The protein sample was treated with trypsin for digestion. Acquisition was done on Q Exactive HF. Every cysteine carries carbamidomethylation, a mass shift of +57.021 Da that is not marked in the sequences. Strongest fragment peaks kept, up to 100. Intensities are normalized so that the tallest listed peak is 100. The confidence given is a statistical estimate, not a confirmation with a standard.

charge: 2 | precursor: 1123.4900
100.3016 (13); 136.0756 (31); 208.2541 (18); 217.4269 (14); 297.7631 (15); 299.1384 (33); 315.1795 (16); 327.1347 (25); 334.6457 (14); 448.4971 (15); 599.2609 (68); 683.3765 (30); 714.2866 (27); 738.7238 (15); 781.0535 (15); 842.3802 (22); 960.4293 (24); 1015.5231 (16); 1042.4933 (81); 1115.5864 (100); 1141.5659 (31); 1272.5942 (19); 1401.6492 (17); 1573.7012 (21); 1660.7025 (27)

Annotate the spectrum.
599.2609 -> y4, 714.2866 -> y5 +D, 842.3802 -> y6 +K, 1042.4933 -> y8 +SL, 1141.5659 -> y9 +V, 1272.5942 -> y10 +M, 1401.6492 -> y11 +E, 1573.7012 -> y13 +GD, 1660.7025 -> y14 +S, 960.4293 -> y17++ +TSA, 327.1347 -> b2 +YY, 299.1384 -> a2, 136.0756 -> imm(Y)

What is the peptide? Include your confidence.
1) YYTSASGDEMVSLKDYCTR - 0.99